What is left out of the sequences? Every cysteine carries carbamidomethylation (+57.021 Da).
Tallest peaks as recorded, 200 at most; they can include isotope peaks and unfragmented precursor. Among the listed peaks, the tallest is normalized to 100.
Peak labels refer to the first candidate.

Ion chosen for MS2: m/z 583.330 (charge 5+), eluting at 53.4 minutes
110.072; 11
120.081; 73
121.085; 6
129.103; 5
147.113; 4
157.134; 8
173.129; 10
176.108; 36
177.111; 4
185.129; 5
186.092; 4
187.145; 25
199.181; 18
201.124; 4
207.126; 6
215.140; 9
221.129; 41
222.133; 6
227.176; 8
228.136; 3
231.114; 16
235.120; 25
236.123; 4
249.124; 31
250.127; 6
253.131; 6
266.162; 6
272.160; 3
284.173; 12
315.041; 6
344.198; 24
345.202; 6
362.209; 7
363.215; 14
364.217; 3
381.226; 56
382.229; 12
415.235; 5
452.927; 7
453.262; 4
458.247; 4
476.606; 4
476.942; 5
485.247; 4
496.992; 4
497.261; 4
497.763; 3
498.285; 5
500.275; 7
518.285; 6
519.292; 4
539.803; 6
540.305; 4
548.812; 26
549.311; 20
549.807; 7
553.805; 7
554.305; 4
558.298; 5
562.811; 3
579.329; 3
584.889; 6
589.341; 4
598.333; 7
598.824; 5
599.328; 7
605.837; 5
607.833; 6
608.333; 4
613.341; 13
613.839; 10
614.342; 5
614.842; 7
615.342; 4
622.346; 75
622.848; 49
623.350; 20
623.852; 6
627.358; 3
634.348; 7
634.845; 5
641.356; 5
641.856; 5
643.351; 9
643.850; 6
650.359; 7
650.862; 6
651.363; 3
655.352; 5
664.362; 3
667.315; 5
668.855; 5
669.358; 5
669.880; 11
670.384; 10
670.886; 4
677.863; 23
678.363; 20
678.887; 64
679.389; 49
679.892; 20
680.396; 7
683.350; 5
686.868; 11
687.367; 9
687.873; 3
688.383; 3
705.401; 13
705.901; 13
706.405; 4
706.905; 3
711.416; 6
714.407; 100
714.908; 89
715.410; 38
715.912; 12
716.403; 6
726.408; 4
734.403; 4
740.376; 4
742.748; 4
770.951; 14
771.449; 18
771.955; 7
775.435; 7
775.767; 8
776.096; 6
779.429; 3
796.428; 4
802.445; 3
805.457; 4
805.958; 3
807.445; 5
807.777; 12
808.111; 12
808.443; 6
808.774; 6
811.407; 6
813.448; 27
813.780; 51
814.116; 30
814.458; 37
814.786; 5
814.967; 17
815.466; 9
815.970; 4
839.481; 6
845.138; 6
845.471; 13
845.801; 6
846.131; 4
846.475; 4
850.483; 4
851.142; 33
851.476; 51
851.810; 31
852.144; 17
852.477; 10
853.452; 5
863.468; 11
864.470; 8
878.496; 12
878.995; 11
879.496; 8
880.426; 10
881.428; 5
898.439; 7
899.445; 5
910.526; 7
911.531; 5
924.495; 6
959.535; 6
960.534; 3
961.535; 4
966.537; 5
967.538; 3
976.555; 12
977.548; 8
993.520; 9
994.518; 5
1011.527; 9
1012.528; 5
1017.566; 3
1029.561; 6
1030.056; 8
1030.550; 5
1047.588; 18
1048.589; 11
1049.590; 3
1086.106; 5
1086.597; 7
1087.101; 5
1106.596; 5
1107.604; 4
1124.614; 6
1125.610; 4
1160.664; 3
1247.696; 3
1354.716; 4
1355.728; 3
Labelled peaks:
- 110.072: imm(H)
- 120.081: imm(F)
- 121.085: imm(F) isotope
- 129.103: y1-H2O
- 147.113: y1
- 157.134: internal IA-CO
- 173.129: internal SI-CO
- 185.129: internal IA
- 187.145: internal TI-CO
- 199.181: internal IL-CO
- 201.124: internal SI
- 207.126: internal HP-CO
- 215.140: internal TI
- 221.129: a2
- 222.133: a2 isotope
- 227.176: internal IL
- 228.136: internal LN
- 231.114: b2-H2O
- 235.120: internal HP
- 236.123: internal HP isotope
- 249.124: b2
- 250.127: b2 isotope
- 266.162: y2-H2O
- 272.160: internal ASI
- 284.173: y2
- 344.198: b3-H2O
- 345.202: b3-H2O isotope
- 362.209: b3
- 363.215: y3-H2O
- 364.217: y3-H2O isotope
- 381.226: y3
- 382.229: y3 isotope
- 415.235: y10(3+)
- 452.927: y11(3+)
- 453.262: y11(3+) isotope
- 476.606: y12(3+)
- 476.942: y12(3+) isotope
- 485.247: internal NVRD
- 498.285: y8(2+)
- 500.275: y4-H2O
- 518.285: y4
- 519.292: y4 isotope
- 539.803: y9-H2O(2+)
- 540.305: y9-H2O(2+) isotope
- 548.812: y9(2+)
- 549.311: y9(2+) isotope
- 549.807: y9(2+) 2nd isotope
- 589.341: b5
- 598.824: b11-H2O(2+)
- 599.328: b11-H2O(2+) isotope
- 607.833: b11(2+)
- 608.333: b11(2+) isotope
- 613.341: y10-H2O(2+)
- 613.839: y10-H2O(2+) isotope
- 614.342: y10-H2O(2+) 2nd isotope
- 614.842: y10-H2O(2+) 3rd isotope
- 622.346: y10(2+)
- 622.848: y10(2+) isotope
- 623.350: y10(2+) 2nd isotope
- 623.852: y10(2+) 3rd isotope
- 634.348: b12-H2O(2+)
- 634.845: b12-H2O(2+) isotope
- 643.351: b12(2+)
- 643.850: b12(2+) isotope
- 669.880: y11-H2O(2+)
- 670.384: y11-H2O(2+) isotope
- 670.886: y11-H2O(2+) 2nd isotope
- 677.863: b13-H2O(2+)
- 678.363: b13-H2O(2+) isotope
- 678.887: y11(2+)
- 679.389: y11(2+) isotope
- 679.892: y11(2+) 2nd isotope
- 680.396: y11(2+) 3rd isotope
- 686.868: b13(2+)
- 687.367: b13(2+) isotope
- 687.873: b13(2+) 2nd isotope
- 705.401: y12-H2O(2+)
- 705.901: y12-H2O(2+) isotope
- 706.405: y12-H2O(2+) 2nd isotope
- 706.905: y12-H2O(2+) 3rd isotope
- 714.407: y12(2+)
- 714.908: y12(2+) isotope
- 715.410: y12(2+) 2nd isotope
- 715.912: y12(2+) 3rd isotope
- 734.403: b14-H2O(2+)
- 770.951: y13(2+)
- 771.449: y13(2+) isotope
- 771.955: y13(2+) 2nd isotope
- 775.435: y21(3+)
- 775.767: y21(3+) isotope
- 776.096: y21(3+) 2nd isotope
- 805.457: y14-H2O(2+)
- 805.958: y14-H2O(2+) isotope
- 813.448: y22(3+)
- 813.780: y22(3+) isotope
- 814.116: y22(3+) 2nd isotope
- 851.142: y23(3+)
- 851.476: y23(3+) isotope
- 851.810: y23(3+) 2nd isotope
- 852.144: y23(3+) 3rd isotope
- 878.496: y16(2+)
- 878.995: y16(2+) isotope
- 879.496: y16(2+) 2nd isotope
- 959.535: b8
- 960.534: b8 isotope
- 961.535: b8 2nd isotope
- 1354.716: b13-H2O
- 1355.728: b13-H2O isotope
Proposed sequence: FTILNVRDPTGASIALFTARLHHPHK - 99%
Modifications: none | Elemental formula: C133H210N40O34 | Monoisotopic mass: 2911.5933 Da | Share of listed intensity explained: 74% | Cleavages seen: 18 of 25 | Source protein: Tyrosine-protein phosphatase non-receptor type 9 (PTPN9, P43378) | Location: 96-121 | Taxon: Homo sapiens | Order taken from the database: F1-T2, V6-D8, P9-T10, A19-H22

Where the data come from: The analysed material came from Homo sapiens. The digesting enzyme was trypsin. How were the ions fragmented? By HCD.